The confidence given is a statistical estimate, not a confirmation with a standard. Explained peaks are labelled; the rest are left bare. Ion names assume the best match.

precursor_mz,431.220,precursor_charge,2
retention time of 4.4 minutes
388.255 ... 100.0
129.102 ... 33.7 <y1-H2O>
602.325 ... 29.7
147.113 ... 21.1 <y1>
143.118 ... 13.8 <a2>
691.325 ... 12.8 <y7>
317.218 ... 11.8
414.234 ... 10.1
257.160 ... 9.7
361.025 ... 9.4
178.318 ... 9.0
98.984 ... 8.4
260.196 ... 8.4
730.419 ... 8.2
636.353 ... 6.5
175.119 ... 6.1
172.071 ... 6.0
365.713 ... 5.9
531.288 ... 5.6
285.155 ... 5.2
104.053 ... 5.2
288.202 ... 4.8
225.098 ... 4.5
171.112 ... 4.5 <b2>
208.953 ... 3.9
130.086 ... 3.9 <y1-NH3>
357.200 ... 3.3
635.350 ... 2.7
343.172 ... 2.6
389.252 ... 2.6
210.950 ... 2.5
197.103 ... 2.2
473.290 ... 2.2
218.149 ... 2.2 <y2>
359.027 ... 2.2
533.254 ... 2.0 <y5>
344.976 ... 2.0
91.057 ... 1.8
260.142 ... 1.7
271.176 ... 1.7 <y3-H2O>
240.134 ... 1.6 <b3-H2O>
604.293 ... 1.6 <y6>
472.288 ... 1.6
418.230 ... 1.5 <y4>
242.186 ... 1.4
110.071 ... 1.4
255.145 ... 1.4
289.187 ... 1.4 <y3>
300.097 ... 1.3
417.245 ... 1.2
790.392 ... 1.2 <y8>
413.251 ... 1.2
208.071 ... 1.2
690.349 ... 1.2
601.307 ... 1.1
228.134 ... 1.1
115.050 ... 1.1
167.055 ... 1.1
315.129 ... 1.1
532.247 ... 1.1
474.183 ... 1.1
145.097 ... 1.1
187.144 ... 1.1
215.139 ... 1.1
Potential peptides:
- AVSADEAAK [near certain]
Formula: C35H60N10O15
Backbone bonds with an ion: 8 of 8
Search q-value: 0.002
Observed mass: 860.425 Da
Cleavage: one end was not made by the enzyme
Stretches of unproven order: none

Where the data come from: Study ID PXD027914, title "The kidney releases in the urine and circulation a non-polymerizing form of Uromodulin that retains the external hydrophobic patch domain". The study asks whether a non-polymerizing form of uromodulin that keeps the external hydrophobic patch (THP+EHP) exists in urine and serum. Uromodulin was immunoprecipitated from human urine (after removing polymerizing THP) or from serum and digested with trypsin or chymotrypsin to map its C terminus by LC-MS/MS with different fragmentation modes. Conditions of this sample: organism: Homo sapiens; method: Orbitrap Fusion Lumos, trypsin digest, EThcD. Digestion protease: trypsin. How were the ions fragmented? By HCD.